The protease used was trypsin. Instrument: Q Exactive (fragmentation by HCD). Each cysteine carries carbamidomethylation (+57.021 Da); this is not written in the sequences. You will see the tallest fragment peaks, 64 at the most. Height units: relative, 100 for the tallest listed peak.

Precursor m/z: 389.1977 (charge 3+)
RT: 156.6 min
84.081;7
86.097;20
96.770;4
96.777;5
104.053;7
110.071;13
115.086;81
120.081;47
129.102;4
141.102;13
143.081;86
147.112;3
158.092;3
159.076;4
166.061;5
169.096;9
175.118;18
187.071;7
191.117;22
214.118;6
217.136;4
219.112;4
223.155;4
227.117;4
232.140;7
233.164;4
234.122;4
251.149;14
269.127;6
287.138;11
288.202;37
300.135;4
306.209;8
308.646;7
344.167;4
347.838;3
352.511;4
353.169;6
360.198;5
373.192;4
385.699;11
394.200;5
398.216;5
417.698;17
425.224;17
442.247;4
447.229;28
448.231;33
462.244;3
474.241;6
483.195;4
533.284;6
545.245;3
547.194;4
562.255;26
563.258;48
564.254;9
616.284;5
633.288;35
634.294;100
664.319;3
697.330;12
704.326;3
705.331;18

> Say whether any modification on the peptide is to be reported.
Yes, the peptide is modified: oxidation on M6.

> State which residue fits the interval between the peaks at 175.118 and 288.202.
Observed 113.084, residue mass 113.084, matched to leucine or isoleucine (L/I).

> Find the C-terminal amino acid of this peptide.
Arginine, symbol R.

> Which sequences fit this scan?
AFLHFM[+15.9949]DLR - very high, 99%

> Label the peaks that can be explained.
imm L/I at 86.097; imm M at 104.053; imm H at 110.071; imm F at 120.081; y1-NH3+ at 158.092; y1+ at 175.118; a2+ at 191.117; b2+ at 219.112; y2+ at 288.202; y6-CH4SO++ at 385.699; int. FLH at 398.216; y6++ at 417.698; y7++ at 474.241; int. HFM[+15.9949]D at 547.194; y5+ at 697.330

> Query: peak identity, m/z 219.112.
Peak m/z 219.112 -> b2+: the first 2 residues (AF), charge 1+.

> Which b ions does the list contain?
b2.

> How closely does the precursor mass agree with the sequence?
Error in ppm: -3.2 (calculated m/z 389.1989).